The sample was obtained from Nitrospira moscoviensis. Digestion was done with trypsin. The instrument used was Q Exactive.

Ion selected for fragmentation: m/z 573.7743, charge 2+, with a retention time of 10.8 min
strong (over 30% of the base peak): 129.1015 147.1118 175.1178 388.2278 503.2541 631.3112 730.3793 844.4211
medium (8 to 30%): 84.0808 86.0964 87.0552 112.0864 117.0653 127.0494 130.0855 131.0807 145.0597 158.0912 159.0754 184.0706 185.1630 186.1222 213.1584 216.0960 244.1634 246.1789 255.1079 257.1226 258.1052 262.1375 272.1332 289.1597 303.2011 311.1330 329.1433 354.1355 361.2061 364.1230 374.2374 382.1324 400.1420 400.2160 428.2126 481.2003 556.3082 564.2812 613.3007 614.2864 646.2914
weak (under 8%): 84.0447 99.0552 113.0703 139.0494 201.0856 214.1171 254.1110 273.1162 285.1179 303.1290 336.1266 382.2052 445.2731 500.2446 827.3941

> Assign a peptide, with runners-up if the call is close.
GSGTNVQDVNR
Confidence in the match: 99%

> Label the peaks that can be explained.
immonium Q-NH3 (84.0447), immonium N (87.0552), immonium R-NH3 (112.0864), a2+ (117.0653), b2-H2O+ (127.0494), internal GT-CO (131.0807), b2+ (145.0597), y1-NH3+ (158.0912), internal GT (159.0754), y1+ (175.1178), b3-H2O+ (184.0706), internal NV-CO (186.1222), internal NV (214.1171), internal TN (216.0960), internal GTN-H2O (255.1079), y2-NH3+ (272.1332), internal GTN (273.1162), b4-H2O+ (285.1179), y2+ (289.1597), b4+ (303.1290), internal DVN (329.1433), y3+ (388.2278), b5-NH3+ (400.1420), y4+ (503.2541), y5-H2O+ (613.3007), y5-NH3+ (614.2864), y5+ (631.3112), y6+ (730.3793), y7-NH3+ (827.3941), y7+ (844.4211)

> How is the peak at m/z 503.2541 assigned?
Peak m/z 503.2541 -> y4+: the last 4 residues (DVNR), charge 1+.